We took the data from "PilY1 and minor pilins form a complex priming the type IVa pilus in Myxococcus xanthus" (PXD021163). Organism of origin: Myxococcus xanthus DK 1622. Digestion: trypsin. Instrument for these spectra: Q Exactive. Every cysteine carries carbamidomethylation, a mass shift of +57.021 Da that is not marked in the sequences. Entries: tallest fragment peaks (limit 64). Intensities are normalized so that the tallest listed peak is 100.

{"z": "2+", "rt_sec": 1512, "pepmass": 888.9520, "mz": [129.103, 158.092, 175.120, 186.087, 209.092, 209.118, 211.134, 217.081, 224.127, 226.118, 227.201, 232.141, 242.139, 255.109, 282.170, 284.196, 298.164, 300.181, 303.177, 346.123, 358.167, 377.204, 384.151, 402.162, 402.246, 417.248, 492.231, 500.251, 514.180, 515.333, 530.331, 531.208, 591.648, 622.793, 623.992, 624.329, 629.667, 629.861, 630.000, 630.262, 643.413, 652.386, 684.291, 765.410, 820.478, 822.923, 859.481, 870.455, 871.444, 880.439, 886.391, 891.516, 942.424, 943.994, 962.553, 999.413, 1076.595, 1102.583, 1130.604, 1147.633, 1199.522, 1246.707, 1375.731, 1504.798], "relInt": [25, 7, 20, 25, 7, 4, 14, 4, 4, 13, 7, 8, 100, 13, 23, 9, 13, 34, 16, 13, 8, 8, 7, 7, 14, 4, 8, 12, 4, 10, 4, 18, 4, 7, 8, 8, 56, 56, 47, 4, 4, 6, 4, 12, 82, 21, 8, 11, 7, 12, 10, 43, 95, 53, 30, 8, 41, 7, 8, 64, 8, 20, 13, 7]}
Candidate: NASEEVANAAPAHLVAGR
Confidence: 99%
Modifications: none; Elemental formula: C74H121N25O26; Cleavages seen: 15 of 17; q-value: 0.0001; Protein's organism: Myxococcus xanthus; Precursor neutral mass: 1775.889 Da; Residues whose order the peaks leave open: N1-A2, P11-A12
Fragment annotation: 158.092 [a(2)]; 175.120 [y(1)]; 186.087 [b(2)]; 217.081 [internal SE]; 232.141 [y(2)]; 255.109 [b(3)-18]; 284.196 [internal LVA]; 303.177 [y(3)]; 346.123 [internal SEE]; 384.151 [b(4)-18]; 402.162 [b(4)]; 402.246 [y(4)]; 514.180 [b(5)-17]; 515.333 [y(5)]; 531.208 [b(5)]; 652.386 [y(6)]; 820.478 [y(8)]; 822.923 [y(17)-18^2+]; 880.439 [parent-17^2+]; 886.391 [b(9)]; 891.516 [y(9)]; 962.553 [y(10)]; 1076.595 [y(11)]; 1130.604 [y(12)-17]; 1147.633 [y(12)]; 1246.707 [y(13)]; 1504.798 [y(15)]